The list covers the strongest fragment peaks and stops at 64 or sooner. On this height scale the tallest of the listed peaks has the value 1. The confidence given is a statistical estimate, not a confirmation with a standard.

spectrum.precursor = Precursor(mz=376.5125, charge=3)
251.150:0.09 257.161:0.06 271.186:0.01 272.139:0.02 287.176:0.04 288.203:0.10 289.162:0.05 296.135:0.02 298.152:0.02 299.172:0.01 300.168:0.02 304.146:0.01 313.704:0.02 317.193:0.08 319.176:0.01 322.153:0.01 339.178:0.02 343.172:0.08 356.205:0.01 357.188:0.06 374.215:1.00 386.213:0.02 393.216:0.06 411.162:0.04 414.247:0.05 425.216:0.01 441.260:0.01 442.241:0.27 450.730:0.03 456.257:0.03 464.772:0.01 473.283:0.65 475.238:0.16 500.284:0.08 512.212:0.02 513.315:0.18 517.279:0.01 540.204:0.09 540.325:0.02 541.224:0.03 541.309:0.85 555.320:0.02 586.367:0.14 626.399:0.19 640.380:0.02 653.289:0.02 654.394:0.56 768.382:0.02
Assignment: SHADEIWNR - 65%
Observed mass: 1126.516 Da
Ion assignments: 289.162 = y2, 296.135 = b3, 411.162 = b4, 475.238 = y3, 512.212 = a5, 540.204 = b5, 653.289 = b6

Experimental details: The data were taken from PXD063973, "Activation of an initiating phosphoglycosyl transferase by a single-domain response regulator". The biological source of the sample is Myxococcus xanthus DK 1622. Sample details: strain: DK1622 background; material: cells. For digestion, trypsin was used. Instrument: Orbitrap Exploris 480, HCD.